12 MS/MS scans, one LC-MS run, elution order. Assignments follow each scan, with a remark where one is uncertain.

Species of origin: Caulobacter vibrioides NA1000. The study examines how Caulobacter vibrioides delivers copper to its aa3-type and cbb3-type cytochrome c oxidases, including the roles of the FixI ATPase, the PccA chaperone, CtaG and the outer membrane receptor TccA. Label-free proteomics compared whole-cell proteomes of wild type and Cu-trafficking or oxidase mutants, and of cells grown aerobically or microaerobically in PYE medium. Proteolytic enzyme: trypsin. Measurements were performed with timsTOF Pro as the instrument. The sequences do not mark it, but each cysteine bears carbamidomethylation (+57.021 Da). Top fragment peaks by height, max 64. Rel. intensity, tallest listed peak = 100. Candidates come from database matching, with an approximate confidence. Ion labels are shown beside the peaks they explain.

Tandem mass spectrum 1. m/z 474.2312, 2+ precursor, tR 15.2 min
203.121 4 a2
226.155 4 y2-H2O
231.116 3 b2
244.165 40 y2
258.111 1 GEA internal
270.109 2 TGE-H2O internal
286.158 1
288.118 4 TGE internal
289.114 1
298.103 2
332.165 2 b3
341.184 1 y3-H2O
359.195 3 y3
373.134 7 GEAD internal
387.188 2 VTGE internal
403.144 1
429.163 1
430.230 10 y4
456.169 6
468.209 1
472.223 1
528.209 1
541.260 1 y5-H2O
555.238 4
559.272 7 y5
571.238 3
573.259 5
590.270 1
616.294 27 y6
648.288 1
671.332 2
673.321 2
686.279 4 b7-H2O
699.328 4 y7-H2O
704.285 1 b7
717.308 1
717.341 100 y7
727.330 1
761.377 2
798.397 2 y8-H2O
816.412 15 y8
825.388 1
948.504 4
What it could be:
* MVTGEADPK: 99%
Formula: C39H66N10O15S; Theoretical neutral mass: 946.4430 Da; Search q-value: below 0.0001; Organism: Caulobacter vibrioides

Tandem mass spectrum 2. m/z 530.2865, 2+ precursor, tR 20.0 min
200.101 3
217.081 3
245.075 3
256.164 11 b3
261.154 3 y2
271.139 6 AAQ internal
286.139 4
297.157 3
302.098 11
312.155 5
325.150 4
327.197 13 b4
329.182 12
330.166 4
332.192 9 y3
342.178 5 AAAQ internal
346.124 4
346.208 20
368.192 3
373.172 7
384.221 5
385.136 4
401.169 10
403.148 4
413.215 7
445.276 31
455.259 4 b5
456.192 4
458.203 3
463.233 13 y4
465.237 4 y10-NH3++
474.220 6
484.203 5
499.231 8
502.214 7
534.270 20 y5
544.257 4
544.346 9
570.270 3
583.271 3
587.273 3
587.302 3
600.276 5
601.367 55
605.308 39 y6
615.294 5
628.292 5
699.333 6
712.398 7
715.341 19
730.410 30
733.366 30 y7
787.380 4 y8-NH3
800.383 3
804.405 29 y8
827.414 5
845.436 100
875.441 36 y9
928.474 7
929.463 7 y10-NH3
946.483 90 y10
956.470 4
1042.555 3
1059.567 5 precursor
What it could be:
* LAAAQAAMANK: 99%
Formula: C44H78N14O14S; Theoretical neutral mass: 1058.5543 Da; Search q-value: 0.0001; Organism: Caulobacter vibrioides
Likely interfering peptide: ITDEGVVQAK, 2+, precursor 530.29. Ions: 330.166: b3 | 346.208: y3 | 445.276: y4 | 544.346: y5 | 601.367: y6 | 615.294: b6 | 730.410: y7 | 845.436: y8

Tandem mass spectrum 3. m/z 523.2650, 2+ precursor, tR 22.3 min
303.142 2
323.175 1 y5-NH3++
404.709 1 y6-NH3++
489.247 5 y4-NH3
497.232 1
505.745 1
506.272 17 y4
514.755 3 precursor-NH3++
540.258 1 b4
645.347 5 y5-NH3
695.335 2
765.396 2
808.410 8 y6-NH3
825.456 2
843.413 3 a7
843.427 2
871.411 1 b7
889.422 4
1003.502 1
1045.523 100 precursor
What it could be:
* GYYRPSFR: 90%
Formula: C49H68N14O12; Theoretical neutral mass: 1044.5141 Da; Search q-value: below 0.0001; Organism: Caulobacter vibrioides

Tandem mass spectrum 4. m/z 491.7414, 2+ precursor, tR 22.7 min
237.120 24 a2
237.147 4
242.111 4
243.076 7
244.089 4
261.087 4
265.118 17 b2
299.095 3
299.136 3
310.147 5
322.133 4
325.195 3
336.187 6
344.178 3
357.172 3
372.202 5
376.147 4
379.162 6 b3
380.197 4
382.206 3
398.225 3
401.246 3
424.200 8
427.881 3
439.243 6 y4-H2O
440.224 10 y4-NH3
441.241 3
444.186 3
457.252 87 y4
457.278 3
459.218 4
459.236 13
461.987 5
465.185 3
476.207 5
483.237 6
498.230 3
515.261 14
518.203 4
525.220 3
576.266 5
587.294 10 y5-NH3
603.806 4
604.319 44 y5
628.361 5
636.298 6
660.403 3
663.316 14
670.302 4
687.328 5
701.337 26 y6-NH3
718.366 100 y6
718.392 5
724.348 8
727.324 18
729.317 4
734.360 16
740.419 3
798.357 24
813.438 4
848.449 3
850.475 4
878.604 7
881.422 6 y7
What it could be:
* TYNFPQGR: 75%

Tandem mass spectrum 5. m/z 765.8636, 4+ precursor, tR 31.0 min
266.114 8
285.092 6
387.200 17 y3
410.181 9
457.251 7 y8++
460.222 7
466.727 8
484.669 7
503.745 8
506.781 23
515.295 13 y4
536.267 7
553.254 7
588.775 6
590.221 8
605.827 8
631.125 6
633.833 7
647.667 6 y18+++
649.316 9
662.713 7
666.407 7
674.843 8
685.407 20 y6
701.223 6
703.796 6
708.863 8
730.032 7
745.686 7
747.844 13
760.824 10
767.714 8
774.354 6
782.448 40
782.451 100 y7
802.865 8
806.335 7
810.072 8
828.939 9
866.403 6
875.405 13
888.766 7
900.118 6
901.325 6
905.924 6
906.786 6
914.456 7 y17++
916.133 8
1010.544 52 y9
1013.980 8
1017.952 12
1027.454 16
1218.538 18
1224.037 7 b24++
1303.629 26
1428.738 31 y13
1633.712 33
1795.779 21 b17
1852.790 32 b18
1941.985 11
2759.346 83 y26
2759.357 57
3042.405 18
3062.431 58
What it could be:
* DDAPAM[+15.9949]TAGHHIGDNIYGPTPMPAVKPDR: 90%
Formula: C131H202N38O43S2; Theoretical neutral mass: 3059.4229 Da; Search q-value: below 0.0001; Organism: Caulobacter vibrioides

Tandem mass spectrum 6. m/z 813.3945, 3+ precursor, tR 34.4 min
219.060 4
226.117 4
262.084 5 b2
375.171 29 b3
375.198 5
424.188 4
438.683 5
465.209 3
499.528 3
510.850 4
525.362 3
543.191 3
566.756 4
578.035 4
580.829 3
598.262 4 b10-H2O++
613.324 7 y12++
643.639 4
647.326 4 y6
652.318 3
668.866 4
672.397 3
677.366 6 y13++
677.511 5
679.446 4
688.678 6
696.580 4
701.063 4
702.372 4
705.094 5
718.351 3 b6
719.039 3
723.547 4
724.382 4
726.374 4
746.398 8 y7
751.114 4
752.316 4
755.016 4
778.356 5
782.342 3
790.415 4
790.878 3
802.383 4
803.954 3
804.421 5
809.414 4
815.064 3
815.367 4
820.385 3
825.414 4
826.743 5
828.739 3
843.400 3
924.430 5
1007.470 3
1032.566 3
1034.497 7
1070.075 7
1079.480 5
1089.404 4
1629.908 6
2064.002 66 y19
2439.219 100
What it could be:
* M[+15.9949]NIPVFHDDQHGTAIVCAAAVR: 90%
Formula: C104H164N32O32S2; Theoretical neutral mass: 2437.1631 Da; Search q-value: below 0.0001; Organism: Caulobacter vibrioides

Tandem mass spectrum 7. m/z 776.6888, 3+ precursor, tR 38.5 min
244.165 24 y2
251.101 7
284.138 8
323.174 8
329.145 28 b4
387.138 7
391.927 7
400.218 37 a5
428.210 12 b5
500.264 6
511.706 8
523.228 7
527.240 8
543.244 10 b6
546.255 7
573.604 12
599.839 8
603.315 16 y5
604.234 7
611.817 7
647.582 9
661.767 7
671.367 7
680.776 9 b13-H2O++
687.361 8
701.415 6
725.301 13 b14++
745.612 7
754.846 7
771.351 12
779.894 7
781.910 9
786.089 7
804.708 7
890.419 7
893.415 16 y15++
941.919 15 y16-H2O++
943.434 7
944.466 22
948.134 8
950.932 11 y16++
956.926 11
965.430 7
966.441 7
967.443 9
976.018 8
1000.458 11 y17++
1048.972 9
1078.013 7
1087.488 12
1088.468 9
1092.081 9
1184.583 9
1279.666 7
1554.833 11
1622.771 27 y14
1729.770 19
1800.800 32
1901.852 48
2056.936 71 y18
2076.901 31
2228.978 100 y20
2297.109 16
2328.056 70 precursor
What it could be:
* VGDGVDYTMDHSTAIYLMDPK: 90%
Formula: C101H154N24O35S2; Theoretical neutral mass: 2327.0450 Da; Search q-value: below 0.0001; Organism: Caulobacter vibrioides

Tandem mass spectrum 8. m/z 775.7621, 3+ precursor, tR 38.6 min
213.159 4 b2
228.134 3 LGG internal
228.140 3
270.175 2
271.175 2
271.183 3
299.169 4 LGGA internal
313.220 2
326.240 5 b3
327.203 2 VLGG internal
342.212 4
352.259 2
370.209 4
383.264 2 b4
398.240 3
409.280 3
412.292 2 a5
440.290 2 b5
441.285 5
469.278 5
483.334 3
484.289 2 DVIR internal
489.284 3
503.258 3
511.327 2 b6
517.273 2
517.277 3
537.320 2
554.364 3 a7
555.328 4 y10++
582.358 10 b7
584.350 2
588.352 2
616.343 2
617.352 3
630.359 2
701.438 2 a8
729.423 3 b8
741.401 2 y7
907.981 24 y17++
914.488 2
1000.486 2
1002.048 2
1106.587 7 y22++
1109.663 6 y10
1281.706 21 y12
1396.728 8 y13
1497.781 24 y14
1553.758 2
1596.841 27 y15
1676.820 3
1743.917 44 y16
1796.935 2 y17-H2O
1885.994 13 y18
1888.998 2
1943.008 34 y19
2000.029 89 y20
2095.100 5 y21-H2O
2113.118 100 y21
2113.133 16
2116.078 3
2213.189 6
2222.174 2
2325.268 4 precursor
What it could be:
* IVLGGAAFVTDGDVIRPAQQAAR: 99%
Formula: C102H169N31O31; Theoretical neutral mass: 2324.2601 Da; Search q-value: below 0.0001; Organism: Caulobacter vibrioides

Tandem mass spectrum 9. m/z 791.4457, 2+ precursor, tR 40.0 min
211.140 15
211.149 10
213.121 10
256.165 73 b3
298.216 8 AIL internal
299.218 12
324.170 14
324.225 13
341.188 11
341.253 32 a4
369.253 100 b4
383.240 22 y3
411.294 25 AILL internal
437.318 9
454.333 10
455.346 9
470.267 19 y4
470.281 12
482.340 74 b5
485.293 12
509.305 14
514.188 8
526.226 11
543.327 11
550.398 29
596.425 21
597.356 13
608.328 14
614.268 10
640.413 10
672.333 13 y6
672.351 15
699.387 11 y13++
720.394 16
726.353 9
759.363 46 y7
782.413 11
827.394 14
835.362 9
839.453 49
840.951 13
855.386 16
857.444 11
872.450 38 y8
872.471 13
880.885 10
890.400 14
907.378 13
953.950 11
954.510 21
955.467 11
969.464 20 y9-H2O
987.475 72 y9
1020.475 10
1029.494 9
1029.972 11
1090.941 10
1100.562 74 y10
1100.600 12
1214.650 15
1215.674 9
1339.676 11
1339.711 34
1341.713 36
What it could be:
* LAAILLDLSSDSHVK: 99%
Formula: C70H120N18O23; Theoretical neutral mass: 1580.8774 Da; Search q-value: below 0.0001; Organism: Caulobacter vibrioides

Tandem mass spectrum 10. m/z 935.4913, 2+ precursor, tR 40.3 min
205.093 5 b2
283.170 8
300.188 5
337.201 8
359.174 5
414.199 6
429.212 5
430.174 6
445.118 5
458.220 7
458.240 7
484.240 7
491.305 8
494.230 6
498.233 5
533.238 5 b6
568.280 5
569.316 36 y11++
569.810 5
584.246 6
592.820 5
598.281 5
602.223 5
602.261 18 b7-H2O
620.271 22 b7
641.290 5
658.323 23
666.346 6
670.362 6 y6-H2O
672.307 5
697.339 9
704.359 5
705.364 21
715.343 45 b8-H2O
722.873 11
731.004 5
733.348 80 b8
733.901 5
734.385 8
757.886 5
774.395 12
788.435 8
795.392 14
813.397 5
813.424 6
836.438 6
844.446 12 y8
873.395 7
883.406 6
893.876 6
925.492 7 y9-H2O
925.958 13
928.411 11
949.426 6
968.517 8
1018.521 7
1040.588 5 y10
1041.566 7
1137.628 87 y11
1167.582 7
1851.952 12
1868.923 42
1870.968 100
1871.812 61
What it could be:
* GFAEAGSLPPVGVADVVER: 90%
Formula: C83H132N22O27; Theoretical neutral mass: 1868.9632 Da; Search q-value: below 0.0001; Organism: Caulobacter vibrioides

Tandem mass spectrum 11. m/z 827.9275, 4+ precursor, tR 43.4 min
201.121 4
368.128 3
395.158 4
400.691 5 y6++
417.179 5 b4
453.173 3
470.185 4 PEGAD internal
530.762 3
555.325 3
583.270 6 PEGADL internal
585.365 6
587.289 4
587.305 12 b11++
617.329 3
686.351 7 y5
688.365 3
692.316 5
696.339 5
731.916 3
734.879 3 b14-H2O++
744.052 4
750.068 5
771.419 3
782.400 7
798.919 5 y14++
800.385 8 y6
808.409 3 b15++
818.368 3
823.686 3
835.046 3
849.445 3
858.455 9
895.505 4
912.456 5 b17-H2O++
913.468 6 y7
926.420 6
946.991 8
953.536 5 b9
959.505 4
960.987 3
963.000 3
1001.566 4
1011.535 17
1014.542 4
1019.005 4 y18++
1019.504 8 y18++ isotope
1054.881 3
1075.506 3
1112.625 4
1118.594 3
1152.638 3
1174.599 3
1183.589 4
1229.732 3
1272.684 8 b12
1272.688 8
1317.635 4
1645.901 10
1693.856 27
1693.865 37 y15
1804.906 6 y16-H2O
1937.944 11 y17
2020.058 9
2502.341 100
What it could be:
* MADVLRPLGYGVVDEPEGADLVVLNTCHIR: 90%
Formula: C144H234N40O45S2; Theoretical neutral mass: 3307.6693 Da; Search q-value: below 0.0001; Organism: Caulobacter vibrioides

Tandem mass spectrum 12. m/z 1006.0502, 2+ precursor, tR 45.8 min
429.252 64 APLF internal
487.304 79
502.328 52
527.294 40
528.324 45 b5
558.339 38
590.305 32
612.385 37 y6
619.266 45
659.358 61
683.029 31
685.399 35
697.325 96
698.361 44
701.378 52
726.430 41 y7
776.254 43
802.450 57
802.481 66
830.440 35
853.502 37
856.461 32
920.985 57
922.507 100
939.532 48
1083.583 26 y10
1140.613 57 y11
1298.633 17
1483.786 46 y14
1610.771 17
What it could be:
* VAPLFETIGDLENGPAVLR: 90%
Formula: C91H147N23O28; Theoretical neutral mass: 2010.0786 Da; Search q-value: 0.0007; Organism: Caulobacter vibrioides